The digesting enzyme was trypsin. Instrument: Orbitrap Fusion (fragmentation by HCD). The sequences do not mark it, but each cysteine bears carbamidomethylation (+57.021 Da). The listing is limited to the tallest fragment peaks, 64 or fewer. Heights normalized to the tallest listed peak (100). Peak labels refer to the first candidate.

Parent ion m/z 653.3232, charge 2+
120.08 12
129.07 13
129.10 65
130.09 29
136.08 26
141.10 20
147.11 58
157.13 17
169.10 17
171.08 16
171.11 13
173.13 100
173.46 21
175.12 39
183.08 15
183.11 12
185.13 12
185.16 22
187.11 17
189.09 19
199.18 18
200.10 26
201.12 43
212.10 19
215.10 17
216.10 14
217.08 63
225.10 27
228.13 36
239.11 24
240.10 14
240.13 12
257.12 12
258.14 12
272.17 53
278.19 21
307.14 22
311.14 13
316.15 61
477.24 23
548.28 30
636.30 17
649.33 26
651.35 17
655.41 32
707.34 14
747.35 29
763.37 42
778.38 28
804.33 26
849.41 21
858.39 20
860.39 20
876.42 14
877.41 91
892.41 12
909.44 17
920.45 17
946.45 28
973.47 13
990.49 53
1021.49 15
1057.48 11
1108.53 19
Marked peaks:
175.12,y1 +R
477.24,y4 +STN
548.28,y5 +A
649.33,y6 +T
763.37,y7 +N
877.41,y8 +N
990.49,y9 +L
217.08,b2 +TD
316.15,b3 +V
860.39,y8-17
973.47,y9-17
189.09,a2
Proposed sequence: TDVLNNTASTNR
Match confidence: almost certain
Monoisotopic mass: 1304.6321 Da
Precursor mass error: -0.2 ppm
Intensity explained: 28%
Bond coverage: 8 of 11
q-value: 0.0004
Measured neutral mass: 1304.632 Da
Residues the ladder does not order: T1-D2, S9-N11